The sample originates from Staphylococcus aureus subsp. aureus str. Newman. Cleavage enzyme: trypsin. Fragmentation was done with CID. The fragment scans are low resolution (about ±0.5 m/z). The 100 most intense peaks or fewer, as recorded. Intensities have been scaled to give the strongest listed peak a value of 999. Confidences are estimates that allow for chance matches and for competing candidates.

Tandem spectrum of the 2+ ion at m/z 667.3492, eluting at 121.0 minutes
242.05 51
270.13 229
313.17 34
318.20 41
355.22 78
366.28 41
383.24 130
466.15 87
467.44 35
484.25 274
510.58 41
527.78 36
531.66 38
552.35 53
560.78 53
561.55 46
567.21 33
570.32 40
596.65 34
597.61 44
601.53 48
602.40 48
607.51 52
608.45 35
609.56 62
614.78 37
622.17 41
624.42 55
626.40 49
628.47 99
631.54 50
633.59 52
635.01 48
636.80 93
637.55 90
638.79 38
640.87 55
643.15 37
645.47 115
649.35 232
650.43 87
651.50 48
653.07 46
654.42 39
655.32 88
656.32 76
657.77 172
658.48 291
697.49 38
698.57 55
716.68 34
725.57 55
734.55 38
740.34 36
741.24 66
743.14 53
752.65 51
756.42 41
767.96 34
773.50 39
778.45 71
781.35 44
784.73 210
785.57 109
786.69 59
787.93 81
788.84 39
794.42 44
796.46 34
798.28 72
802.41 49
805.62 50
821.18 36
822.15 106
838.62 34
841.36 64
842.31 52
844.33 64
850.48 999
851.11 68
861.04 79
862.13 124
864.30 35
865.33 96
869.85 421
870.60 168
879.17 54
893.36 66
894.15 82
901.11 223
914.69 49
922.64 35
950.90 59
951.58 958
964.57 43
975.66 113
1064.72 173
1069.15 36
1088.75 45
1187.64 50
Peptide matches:
1) [Delta:H(2)C(2)]-NEITPGNFIFR 80%
Neutral mass: 1332.684 Da
Matched peaks: a2 242.05; b2 270.13; a3 355.22; b3-NH3 366.28; b3 383.24; b4-H2O 466.15; b4 484.25; p-H2O++ 658.48; y7 850.48; y8 951.58; y9 1064.72